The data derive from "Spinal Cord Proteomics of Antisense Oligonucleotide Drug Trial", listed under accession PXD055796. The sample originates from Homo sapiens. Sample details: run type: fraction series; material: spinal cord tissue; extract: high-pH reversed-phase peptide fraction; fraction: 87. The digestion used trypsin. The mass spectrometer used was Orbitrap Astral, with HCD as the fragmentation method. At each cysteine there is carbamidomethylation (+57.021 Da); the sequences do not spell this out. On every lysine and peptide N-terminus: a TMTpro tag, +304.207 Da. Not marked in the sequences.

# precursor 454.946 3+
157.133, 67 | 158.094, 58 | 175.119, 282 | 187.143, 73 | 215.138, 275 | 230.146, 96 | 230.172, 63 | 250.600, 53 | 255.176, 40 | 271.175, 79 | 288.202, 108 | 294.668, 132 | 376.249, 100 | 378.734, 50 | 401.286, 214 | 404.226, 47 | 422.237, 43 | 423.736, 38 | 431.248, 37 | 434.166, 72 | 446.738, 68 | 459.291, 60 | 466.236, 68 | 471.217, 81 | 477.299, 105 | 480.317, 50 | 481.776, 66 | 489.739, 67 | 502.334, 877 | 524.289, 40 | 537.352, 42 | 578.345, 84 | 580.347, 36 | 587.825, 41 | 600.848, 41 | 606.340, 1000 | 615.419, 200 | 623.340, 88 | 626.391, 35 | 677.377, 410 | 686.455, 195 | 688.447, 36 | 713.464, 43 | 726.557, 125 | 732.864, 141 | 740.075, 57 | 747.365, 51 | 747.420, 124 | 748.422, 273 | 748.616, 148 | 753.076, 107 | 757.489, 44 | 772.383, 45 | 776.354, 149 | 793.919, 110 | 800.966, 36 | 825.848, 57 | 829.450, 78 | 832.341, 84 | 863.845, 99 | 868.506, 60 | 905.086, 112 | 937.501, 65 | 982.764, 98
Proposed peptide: ATEAAITILR
ID confidence: confident, 99%
Mods: only the fixed ones; Elemental formula: C54[13C]7H108N14[15N]2O18; Bonds covered: 9 of 9; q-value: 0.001; Source protein: T-complex protein 1 subunit alpha (TCP1, P17987); Neutral mass: 1361.816 Da
Assigned peaks: 175.119 [y1], 288.202 [y2], 401.286 [y3], 502.334 [y4], 615.419 [y5], 686.455 [y6], 757.489 [y7], 376.249 [b1], 477.299 [b2], 606.340 [b3], 677.377 [b4], 748.422 [b5], 158.094 [y1-NH3], 271.175 [y2-NH3], 459.291 [b2-H2O], 578.345 [a3], 187.143 [internal IT-CO], 215.138 [internal IT]